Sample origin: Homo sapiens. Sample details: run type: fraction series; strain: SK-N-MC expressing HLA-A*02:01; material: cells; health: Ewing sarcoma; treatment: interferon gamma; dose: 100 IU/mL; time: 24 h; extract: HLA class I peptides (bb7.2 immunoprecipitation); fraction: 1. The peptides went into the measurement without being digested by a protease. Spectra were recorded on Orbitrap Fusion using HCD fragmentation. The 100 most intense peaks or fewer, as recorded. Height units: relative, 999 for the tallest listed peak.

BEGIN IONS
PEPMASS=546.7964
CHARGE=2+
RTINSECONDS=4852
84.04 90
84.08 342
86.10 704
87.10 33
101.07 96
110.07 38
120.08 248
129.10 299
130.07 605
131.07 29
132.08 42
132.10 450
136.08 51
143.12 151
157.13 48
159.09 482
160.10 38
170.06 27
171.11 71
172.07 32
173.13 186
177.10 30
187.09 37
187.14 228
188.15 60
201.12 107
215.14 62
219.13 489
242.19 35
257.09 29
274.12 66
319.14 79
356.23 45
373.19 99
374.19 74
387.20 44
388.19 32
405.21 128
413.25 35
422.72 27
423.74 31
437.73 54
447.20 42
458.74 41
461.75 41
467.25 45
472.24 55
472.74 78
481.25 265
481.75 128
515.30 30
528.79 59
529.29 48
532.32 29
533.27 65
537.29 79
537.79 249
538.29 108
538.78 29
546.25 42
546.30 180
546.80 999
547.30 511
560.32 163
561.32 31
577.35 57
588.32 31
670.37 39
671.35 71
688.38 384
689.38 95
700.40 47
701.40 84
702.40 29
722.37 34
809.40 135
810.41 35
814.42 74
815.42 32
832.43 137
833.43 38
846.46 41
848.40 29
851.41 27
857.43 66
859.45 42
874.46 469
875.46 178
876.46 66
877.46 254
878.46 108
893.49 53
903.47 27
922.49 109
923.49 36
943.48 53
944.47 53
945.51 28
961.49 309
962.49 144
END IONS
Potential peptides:
1. KLNGFQWSL (0.99)
Modified residues: none
Formula: C52H77N13O13
Precursor error: +1.7 ppm
Intensity explained: 66%
From protein: Condensin-2 complex subunit D3 (NCAPD3, P42695)
Neutral mass: 1091.578 Da
Marked peaks: 132.10 (y1), 219.13 (y2), 405.21 (y3), 533.27 (y4), 851.41 (y7), 242.19 (b2), 356.23 (b3), 413.25 (b4), 560.32 (b5), 688.38 (b6), 874.46 (b7), 437.73 (b7++), 961.49 (b8), 481.25 (b8++), 201.12 (y2-H2O), 387.20 (y3-H2O), 670.37 (b6-H2O), 671.35 (b6-NH3), 857.43 (b7-NH3), 943.48 (b8-H2O), 944.47 (b8-NH3), 472.24 (b8-H2O++), 472.74 (b8-NH3++), 532.32 (a5), 846.46 (a7), 537.79 (parent-H2O++), 546.80 (parent++), 172.07 (int. NG), 274.12 (int. WS), 319.14 (int. NGF), 447.20 (int. NGFQ), 84.04 (Q-NH3 immonium), 84.08 (K-NH3 immonium), 86.10 (L/I immonium), 101.07 (Q immonium), 120.08 (F immonium), 159.09 (W immonium), 87.10 (L/I immonium 13C), 160.10 (W immonium 13C), 481.75 (b8++ 13C), 538.29 (parent-H2O++ 13C), 547.30 (parent++ 13C), 561.32 (b5 13C), 689.38 (b6 13C), 875.46 (b7 13C), 876.46 (b7 13C2), 962.49 (b8 13C)